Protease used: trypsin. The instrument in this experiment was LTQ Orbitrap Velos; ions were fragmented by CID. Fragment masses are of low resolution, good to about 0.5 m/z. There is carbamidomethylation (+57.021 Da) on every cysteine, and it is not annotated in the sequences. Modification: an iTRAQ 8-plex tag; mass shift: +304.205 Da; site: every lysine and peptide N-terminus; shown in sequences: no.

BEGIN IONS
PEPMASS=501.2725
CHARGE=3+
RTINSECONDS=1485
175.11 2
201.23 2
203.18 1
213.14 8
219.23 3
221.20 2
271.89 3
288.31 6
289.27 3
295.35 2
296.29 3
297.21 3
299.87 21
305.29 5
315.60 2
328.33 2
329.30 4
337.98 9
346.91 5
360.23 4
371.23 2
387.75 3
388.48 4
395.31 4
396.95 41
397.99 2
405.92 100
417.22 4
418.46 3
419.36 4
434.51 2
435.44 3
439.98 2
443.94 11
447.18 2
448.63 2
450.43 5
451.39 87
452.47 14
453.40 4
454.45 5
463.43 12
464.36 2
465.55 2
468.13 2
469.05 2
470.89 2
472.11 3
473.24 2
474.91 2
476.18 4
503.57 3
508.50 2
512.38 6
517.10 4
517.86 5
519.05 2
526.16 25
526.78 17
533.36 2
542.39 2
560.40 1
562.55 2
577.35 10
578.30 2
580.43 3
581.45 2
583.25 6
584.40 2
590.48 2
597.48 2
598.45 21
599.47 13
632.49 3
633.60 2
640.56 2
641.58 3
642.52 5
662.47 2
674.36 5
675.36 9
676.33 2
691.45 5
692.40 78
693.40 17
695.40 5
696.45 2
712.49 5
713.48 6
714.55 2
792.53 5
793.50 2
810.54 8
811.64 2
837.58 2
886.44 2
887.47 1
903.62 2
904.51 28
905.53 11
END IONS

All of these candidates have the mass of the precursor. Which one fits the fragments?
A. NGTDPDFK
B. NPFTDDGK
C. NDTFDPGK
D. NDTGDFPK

(A)
b and y ion matches: 13 for A, 4 for B, 6 for C and 8 for D.

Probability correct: 99%
Identified fragments:
- y2++, 299.87
- b4-H2O++, 337.98
- b5++, 395.31
- y4-H2O++, 396.95
- y4++, 405.92
- b1, 419.36
- b6-H2O++, 443.94
- y1, 451.39
- y1 iso1, 452.47
- y5++, 463.43
- b7++, 526.16
- y7++, 542.39
- b3, 577.35
- b3 iso1, 578.30
- y2-H2O, 580.43
- y2, 598.45
- b4-H2O, 674.36
- b4-NH3, 675.36
- b4-NH3 iso1, 676.33
- b4, 692.40
- b4 iso1, 693.40
- y3, 713.48
- y3 iso1, 714.55
- y4, 810.54
- y4 iso1, 811.64
- b6, 904.51
- b6 iso1, 905.53